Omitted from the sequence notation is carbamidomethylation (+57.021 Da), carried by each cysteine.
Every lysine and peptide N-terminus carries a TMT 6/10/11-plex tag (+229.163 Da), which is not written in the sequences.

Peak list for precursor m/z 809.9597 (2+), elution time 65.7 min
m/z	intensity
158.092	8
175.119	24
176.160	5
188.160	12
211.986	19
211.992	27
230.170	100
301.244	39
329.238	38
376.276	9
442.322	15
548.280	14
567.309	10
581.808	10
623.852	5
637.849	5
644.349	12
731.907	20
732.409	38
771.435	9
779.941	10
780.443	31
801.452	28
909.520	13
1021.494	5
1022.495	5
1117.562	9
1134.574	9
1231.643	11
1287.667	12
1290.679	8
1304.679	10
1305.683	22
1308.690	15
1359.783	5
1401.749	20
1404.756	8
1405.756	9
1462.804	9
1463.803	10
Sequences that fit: {"VISLSGEHSIIGR with a sodium ion in place of a proton (+21.982 Da) (unlocalised)": "40%", "anything else": "60%"}
Peak annotations:
158.092	8	y1-NH3
175.119	24	y1
176.160	5	unknown
188.160	12	unknown
211.986	19	unknown
211.992	27	unknown
230.170	100	intact tag
301.244	39	a1
329.238	38	b1
376.276	9	unknown
442.322	15	b2
548.280	14	unknown
567.309	10	unknown
581.808	10	unknown
623.852	5	unknown
637.849	5	b10^2
644.349	12	unknown
731.907	20	unknown
732.409	38	unknown
771.435	9	unknown
779.941	10	unknown
780.443	31	unknown
801.452	28	parent-NH3^2
909.520	13	unknown
1021.494	5	unknown
1022.495	5	unknown
1117.562	9	unknown
1134.574	9	unknown
1231.643	11	unknown
1287.667	12	unknown
1290.679	8	y12
1304.679	10	unknown
1305.683	22	unknown
1308.690	15	unknown
1359.783	5	unknown
1401.749	20	unknown
1404.756	8	unknown
1405.756	9	unknown
1462.804	9	unknown
1463.803	10	unknown

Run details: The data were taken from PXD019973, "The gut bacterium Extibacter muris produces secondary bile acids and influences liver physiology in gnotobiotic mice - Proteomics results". The biological material was derived from Mus musculus. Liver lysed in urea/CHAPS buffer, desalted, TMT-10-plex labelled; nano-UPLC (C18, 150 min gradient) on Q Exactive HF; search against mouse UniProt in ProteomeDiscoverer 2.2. Conditions of this sample: material: liver. The digestion used trypsin. The mass spectrometer was Q Exactive HF.